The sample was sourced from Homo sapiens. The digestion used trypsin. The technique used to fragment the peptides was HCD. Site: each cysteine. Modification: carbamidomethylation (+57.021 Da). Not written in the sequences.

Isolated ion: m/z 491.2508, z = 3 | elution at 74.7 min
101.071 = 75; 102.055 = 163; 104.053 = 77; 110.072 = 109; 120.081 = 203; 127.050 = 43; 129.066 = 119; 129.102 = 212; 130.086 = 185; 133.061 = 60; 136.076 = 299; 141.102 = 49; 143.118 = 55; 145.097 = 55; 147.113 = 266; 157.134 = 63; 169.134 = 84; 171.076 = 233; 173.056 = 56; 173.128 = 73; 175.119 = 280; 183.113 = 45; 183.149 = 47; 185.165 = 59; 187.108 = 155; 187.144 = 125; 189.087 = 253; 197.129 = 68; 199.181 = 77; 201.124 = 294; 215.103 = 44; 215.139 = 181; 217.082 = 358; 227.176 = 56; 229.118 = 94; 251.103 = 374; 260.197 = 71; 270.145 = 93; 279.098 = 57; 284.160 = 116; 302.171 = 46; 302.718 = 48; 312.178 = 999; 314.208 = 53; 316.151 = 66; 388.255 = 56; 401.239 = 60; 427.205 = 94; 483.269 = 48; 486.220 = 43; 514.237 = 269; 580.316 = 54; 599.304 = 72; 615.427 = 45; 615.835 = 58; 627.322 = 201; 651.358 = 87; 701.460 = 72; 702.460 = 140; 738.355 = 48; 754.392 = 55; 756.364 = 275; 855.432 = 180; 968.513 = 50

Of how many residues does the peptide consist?
Its length is 13 residues.

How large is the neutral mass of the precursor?
That works out to 1470.731 Da: (m/z − 1.00728) × 3.

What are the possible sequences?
{"TDVSTLVELSN[Deamidated]HR": "99%"}

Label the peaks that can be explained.
102.06 imm E; 110.07 imm H; 175.12 y1; 189.09 a2; 217.08 b2; 284.16 internal STL-H2O; 302.17 internal STL; 312.18 y2; 314.21 internal TLV; 316.15 b3; 401.24 internal VSTL; 427.21 y3; 486.22 b5-H2O; 514.24 y4; 599.30 b6-H2O; 627.32 y5; 738.36 y6-H2O; 756.36 y6; 855.43 y7; 968.51 y8

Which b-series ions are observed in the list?
b2 and b3.